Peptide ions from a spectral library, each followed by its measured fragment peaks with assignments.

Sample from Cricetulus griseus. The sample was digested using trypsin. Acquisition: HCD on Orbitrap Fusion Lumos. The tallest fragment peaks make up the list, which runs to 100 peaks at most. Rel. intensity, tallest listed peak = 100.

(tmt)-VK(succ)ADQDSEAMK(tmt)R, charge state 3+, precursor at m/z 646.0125
mz[136.076]=3
mz[156.123]=4
mz[158.092]=8 <y1-NH3>
mz[172.097]=11
mz[173.150]=6
mz[175.119]=46 <y1>
mz[176.160]=5
mz[178.257]=18
mz[178.264]=33
mz[186.153]=6
mz[188.160]=6
mz[217.082]=4
mz[229.167]=4
mz[230.170]=100 <intact tag>
mz[239.113]=3
mz[244.093]=5
mz[248.181]=43
mz[269.125]=6
mz[286.151]=3
mz[287.135]=6
mz[288.119]=5 <internal SEA>
mz[294.218]=4
mz[301.244]=8 <a1>
mz[304.162]=34
mz[313.244]=6
mz[329.239]=10 <b1>
mz[330.271]=5
mz[367.271]=4
mz[367.732]=23 <y4++>
mz[376.276]=19
mz[379.271]=7
mz[398.168]=4
mz[458.281]=10
mz[473.328]=5
mz[475.768]=56 <y6++>
mz[479.828]=6
mz[515.350]=8 <y2-NH3>
mz[529.356]=4 <a2>
mz[533.281]=4 <y7++>
mz[544.329]=9
mz[545.313]=9
mz[546.288]=12
mz[557.350]=26 <b2>
mz[579.652]=4
mz[588.303]=5 <y8-H2O++>
mz[588.357]=4
mz[588.798]=5 <y8-NH3++>
mz[597.311]=25 <y8++>
mz[612.674]=20
mz[616.350]=12
mz[628.386]=11 <b3>
mz[640.008]=8 <p-H2O+++>
mz[654.824]=4 <y9++>
mz[690.342]=5 <y10++>
mz[717.395]=6
mz[717.430]=6 <y4-NH3>
mz[727.383]=4
mz[734.453]=5 <y4>
mz[743.414]=36 <b4>
mz[745.393]=51
mz[787.414]=4
mz[791.415]=4
mz[793.401]=8
mz[795.412]=5
mz[833.399]=13
mz[839.943]=9
mz[846.471]=4 <y5-NH3>
mz[858.476]=17
mz[880.941]=8
mz[882.443]=9
mz[886.484]=5
mz[888.980]=4
mz[889.453]=6
mz[889.950]=40
mz[890.957]=41
mz[933.505]=6 <y6-NH3>
mz[950.529]=11 <y6>
mz[958.645]=4
mz[962.442]=14
mz[986.499]=28 <b6>
mz[987.517]=27
mz[1036.488]=4
mz[1038.499]=5
mz[1048.530]=5 <y7-NH3>
mz[1055.521]=3 <b7-H2O>
mz[1061.509]=9
mz[1065.554]=4 <y7>
mz[1116.552]=7
mz[1118.533]=4
mz[1132.547]=17
mz[1133.548]=20
mz[1136.555]=27
mz[1193.615]=6 <y8>
mz[1202.575]=5 <b8>
mz[1273.613]=4 <b9>
mz[1308.641]=6 <y9>
mz[1379.679]=12 <y10>
mz[1608.755]=3
mz[1621.763]=12
mz[1625.794]=9
Posterior probability: 0.90

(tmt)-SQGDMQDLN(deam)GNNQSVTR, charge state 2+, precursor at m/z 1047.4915
mz[158.092]=4 <y1-NH3>
mz[173.150]=4
mz[175.119]=21 <y1>
mz[175.156]=3
mz[176.160]=3
mz[178.260]=27
mz[186.153]=3
mz[188.160]=4
mz[212.067]=2
mz[230.170]=37 <intact tag>
mz[243.109]=3 <internal NQ>
mz[244.093]=2 <internal QD>
mz[259.140]=7 <y2-NH3>
mz[269.088]=3
mz[276.167]=6 <y2>
mz[286.115]=2 <internal GNN>
mz[287.191]=2
mz[289.207]=9 <a1>
mz[294.951]=2
mz[295.104]=3
mz[299.192]=2
mz[312.130]=2
mz[317.202]=20 <b1>
mz[334.230]=3
mz[339.129]=2
mz[375.236]=2 <y3>
mz[384.116]=2
mz[401.141]=2 <internal N(deam)GNN>
mz[414.174]=2 <internal GNNQ>
mz[417.266]=8 <a2>
mz[427.250]=3 <b2-H2O>
mz[444.256]=2 <y4-H2O>
mz[445.240]=2 <y4-NH3>
mz[445.260]=15 <b2>
mz[462.266]=5 <y4>
mz[474.287]=2 <a3>
mz[502.283]=6 <b3>
mz[519.309]=2
mz[520.293]=3
mz[529.200]=2
mz[545.325]=6
mz[573.298]=2 <y5-NH3>
mz[590.325]=6 <y5>
mz[599.204]=2
mz[599.297]=2 <b4-H2O>
mz[600.278]=2 <b4-NH3>
mz[617.309]=64 <b4>
mz[687.341]=3 <y6-NH3>
mz[704.368]=3 <y6>
mz[720.356]=2 <a5>
mz[748.349]=10 <b5>
mz[765.375]=3
mz[801.385]=4 <y7-NH3>
mz[818.409]=3 <y7>
mz[831.406]=3
mz[848.411]=3
mz[857.421]=5 <y8-H2O>
mz[858.409]=8
mz[875.432]=100 <y8>
mz[877.410]=7
mz[901.410]=4
mz[919.452]=2
mz[944.454]=5
mz[956.422]=2
mz[972.447]=4 <y9-H2O>
mz[973.435]=11
mz[975.410]=2
mz[990.458]=20 <y9>
mz[991.438]=42 <b7>
mz[1038.983]=3 <p-NH3++>
mz[1039.474]=4
mz[1076.523]=2
mz[1085.526]=2 <y10-H2O>
mz[1086.523]=5
mz[1087.510]=3
mz[1103.542]=22 <y10>
mz[1104.540]=29 <y10 iso1>
mz[1105.521]=11
mz[1122.534]=2
mz[1201.546]=3 <b9-H2O>
mz[1202.534]=3
mz[1219.551]=14 <b9>
mz[1220.547]=17 <b9 iso1>
mz[1347.629]=3
mz[1391.617]=2
mz[1460.649]=2 <y13-NH3>
mz[1477.667]=5 <y13>
mz[1478.671]=14
mz[1505.646]=2
mz[1593.707]=2
mz[1649.703]=2 <y15>
mz[1650.715]=5
mz[1761.762]=2
mz[1865.801]=3
mz[1904.819]=2
mz[1919.832]=2
mz[1922.828]=2
mz[1936.837]=3
mz[1937.843]=6
mz[1940.850]=6
Posterior probability: 0.99